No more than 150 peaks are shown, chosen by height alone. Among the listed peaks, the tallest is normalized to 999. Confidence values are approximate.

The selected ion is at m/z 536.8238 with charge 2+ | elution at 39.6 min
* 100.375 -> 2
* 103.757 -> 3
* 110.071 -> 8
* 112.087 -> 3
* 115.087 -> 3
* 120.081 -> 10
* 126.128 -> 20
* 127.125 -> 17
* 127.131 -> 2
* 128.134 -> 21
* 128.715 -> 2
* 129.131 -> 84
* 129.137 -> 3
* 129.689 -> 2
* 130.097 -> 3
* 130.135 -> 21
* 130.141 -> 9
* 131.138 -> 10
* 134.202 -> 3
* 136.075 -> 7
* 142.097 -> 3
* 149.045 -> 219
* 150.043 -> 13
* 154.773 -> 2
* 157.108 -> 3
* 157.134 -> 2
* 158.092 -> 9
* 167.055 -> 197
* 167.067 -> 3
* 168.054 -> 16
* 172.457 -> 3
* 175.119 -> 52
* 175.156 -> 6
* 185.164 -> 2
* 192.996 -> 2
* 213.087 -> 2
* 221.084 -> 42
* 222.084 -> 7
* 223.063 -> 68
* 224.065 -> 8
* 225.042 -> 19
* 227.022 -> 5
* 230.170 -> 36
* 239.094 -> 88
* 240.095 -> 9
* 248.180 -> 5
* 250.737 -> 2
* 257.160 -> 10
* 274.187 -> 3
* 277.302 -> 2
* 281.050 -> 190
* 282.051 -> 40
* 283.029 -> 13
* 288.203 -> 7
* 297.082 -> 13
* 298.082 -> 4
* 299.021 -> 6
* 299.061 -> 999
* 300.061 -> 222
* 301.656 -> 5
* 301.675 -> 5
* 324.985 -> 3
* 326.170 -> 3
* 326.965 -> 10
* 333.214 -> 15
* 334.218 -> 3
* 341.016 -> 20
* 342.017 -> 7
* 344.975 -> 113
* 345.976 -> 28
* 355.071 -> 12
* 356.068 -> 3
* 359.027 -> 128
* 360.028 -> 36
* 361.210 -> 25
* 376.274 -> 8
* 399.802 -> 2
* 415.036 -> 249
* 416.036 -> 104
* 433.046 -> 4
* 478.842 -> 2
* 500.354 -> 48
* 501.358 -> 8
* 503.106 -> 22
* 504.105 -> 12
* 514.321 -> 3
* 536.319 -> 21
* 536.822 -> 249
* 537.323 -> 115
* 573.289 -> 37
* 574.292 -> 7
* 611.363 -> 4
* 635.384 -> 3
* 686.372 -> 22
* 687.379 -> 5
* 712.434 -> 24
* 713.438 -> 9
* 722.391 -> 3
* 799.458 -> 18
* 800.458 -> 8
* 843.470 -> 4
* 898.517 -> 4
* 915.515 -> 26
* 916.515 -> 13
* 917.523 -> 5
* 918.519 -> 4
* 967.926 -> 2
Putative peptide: (tmt)-MPDLIVR (0.90)
Formula: C45[13C]4H86N11[15N]O12S | Calculated monoisotopic mass: 1071.6313 Da | Intensity explained: 22% | Backbone bonds with an ion: 5 of 6 | Neutral mass: 1071.633 Da
Annotation: Imm-R-NH3 112.087, reporter ion 126.128, reporter ion 127.125, reporter ion 127.131, reporter ion 128.134, reporter ion 129.131, reporter ion 129.137, reporter ion 130.135, reporter ion 130.141, reporter ion 131.138, y1-H2O 157.108, y1-NH3 158.092, y1 175.119, cleaved tag 230.170, y2-NH3 257.160, y2 274.187, a1 333.214, a1 iso1 334.218, b1 361.210, y4 500.354, y4 iso1 501.358, parent^2+ 536.822, parent^2+ iso1 537.323, b3 573.289, b3 iso1 574.292, b4 686.372, b4 iso1 687.379, y6 712.434, y6 iso1 713.438, b5 799.458, b5 iso1 800.458, b6 898.517

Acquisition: Source organism: Oceanidesulfovibrio marinus. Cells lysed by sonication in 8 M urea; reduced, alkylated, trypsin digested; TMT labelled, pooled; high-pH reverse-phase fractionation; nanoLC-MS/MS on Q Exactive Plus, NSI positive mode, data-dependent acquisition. Conditions of this sample: run type: fraction series; strain: CS1; material: cells. Proteins were proteolysed with trypsin. The spectra come from Q Exactive Plus, and fragmentation was by HCD.